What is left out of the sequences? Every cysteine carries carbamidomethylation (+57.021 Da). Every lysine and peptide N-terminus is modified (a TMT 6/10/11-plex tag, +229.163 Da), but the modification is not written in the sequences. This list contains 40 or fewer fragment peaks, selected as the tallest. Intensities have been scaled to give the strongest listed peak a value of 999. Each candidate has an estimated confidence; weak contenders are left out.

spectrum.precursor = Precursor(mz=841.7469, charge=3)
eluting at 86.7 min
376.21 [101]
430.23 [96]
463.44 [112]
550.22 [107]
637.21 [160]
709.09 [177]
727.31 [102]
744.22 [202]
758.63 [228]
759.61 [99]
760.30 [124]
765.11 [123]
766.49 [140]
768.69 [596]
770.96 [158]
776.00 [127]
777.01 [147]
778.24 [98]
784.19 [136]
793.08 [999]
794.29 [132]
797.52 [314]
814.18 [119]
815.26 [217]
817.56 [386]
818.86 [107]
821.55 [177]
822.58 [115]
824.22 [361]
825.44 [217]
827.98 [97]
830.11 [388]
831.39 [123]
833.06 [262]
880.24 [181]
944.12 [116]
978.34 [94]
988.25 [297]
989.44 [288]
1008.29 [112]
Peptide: MS(ph)PHLLPESDVNEQSSSK 0.95
PTMs: phosphorylation on S2
Molecular formula: C98[13C]8H174N25[15N]2O39PS
Calculated mass: 2522.2130 Da
Precursor mass error: +2.3 ppm
Backbone bonds with an ion: 7 of 17
From protein: Processing of 1, ribonuclease P/MRP family, (S. cerevisiae) (Pop1, Q8K205)
Position in protein: 61-78
Organism: Mus musculus
Precursor neutral mass: 2522.219 Da
What each peak is:
376.21  y1 +K
550.22  y3 +SS
637.21  y4 +S
765.11  y5 +Q
1008.29  y7 +NE
768.69  y12^2
988.25  b6
815.26  b12^2
880.24  b13^2 +E
944.12  b14^2 +Q
744.22  b4-18
766.49  b12-98^2
978.34  b15-18^2
709.09  b10^2 or b11-98^2

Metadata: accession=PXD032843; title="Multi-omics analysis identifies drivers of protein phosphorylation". Source species: Mus musculus. Recorded for this sample: strain: Collaborative Cross strains (mixed in multiplex); material: liver; treatment: fasted 6 hours; extract: Fe-NTA phosphopeptide enrichment; multiplexed samples: male and female mice of 58 Collaborative Cross strains plus pooled reference. Proteins were subjected to digestion with trypsin. Spectra were acquired by CID fragmentation. Low-resolution MS/MS; allow 0.5 m/z on fragment masses.